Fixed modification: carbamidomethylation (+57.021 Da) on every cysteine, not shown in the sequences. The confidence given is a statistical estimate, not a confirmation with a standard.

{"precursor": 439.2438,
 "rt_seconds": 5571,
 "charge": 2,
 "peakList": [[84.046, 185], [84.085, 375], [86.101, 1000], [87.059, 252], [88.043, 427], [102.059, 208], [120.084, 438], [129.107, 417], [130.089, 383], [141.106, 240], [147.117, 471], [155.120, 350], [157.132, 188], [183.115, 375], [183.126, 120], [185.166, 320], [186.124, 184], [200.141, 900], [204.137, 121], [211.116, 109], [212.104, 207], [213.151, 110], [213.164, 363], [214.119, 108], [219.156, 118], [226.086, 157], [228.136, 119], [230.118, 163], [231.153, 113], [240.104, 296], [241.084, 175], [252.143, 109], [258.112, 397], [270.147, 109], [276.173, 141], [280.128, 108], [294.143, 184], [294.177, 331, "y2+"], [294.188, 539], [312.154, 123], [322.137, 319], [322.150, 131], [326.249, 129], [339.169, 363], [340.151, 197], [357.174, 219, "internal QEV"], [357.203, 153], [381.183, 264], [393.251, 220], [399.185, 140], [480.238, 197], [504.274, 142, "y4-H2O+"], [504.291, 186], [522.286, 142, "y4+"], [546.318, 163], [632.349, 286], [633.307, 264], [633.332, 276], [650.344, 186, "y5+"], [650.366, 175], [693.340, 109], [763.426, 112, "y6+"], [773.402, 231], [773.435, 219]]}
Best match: NLQEVFK (98%)
Elemental formula: C40H64N10O12 | Precursor error: +2.9 ppm | Matched intensity: 7% | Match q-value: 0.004 | From protein: Polyamine aminopropyltransferase (speE, O25503) | Species: Helicobacter pylori | Neutral mass: 876.473 Da | Stretches of unproven order: E4-V5, F6-K7

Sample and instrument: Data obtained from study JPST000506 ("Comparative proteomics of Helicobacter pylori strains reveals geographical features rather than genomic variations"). Experimental condition: organism: Helicobacter pylori. The enzyme used for digestion was trypsin.